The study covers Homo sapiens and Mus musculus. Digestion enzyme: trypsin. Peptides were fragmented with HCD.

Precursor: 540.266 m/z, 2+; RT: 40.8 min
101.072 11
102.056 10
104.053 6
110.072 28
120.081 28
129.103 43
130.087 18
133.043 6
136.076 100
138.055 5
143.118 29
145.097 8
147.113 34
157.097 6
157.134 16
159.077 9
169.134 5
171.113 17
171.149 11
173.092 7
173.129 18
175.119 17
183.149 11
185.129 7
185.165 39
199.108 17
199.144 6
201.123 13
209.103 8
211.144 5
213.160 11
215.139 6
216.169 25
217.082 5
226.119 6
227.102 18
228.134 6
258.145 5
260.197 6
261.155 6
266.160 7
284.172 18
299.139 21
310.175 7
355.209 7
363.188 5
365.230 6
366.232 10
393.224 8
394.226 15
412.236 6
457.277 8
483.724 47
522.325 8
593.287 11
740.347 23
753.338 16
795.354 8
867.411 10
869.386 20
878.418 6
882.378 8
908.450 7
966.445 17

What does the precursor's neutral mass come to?
1078.517 Da, obtained as 2 × (m/z − 1.00728).

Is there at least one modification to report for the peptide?
No modifications to list.

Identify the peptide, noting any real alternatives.
LPEFTESEK - firm

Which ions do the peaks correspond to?
147.113 is y1, 363.188 is y3, 740.347 is y6, 869.386 is y7, 966.445 is y8, 483.724 is y8(2+), 211.144 is b2, 129.103 is y1-H2O, 130.087 is y1-NH3, 258.145 is y2-H2O, 183.149 is a2, 102.056 is E immonium, 120.081 is F immonium